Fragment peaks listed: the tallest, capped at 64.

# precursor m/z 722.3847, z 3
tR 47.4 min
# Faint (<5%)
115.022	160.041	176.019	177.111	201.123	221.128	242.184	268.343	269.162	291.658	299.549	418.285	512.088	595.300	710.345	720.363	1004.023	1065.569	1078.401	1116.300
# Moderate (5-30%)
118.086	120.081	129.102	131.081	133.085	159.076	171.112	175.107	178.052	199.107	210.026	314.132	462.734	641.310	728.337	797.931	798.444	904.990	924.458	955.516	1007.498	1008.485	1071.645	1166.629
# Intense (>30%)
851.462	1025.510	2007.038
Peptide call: SAPTDVLDSLTTIPELKDHL (confidence 0.90)
Modifications: none; Monoisotopic mass: 2164.1263 Da; Precursor error: +2.7 ppm; Matched intensity: 54%; Cleavages seen: 8 of 19; From protein: Fermitin family homolog 3 (FERMT3, Q86UX7); Position in protein: 337-356; Organism: Homo sapiens; Residues the ladder does not order: S1-A2, D5-V6, L7-L10, T12-I13, P14-D18, H19-L20
Marked peaks:
y7 851.462
y18 2007.038
a2 131.081
b2 159.076
y10 1166.629
y16^2 904.990
internal PTD 314.132
y14^2 797.931
internal PT 199.107
y17^2 955.516
internal PTDVLD 641.310
internal PT-28 171.112
y9 1065.569
internal PELKDH 720.363
y2 269.162
internal SL 201.123
internal LK 242.184
y18^2 1004.023

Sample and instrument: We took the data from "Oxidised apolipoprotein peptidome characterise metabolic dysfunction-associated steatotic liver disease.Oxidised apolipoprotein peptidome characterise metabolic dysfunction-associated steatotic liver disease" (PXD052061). The biological source of the sample is Homo sapiens. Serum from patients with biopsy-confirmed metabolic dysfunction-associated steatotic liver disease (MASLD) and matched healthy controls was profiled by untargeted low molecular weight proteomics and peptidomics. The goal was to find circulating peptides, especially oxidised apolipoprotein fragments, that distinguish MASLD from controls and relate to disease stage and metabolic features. Sample conditions: material: serum. The analysis was done without digesting the sample with a protease. Recorded on Q Exactive.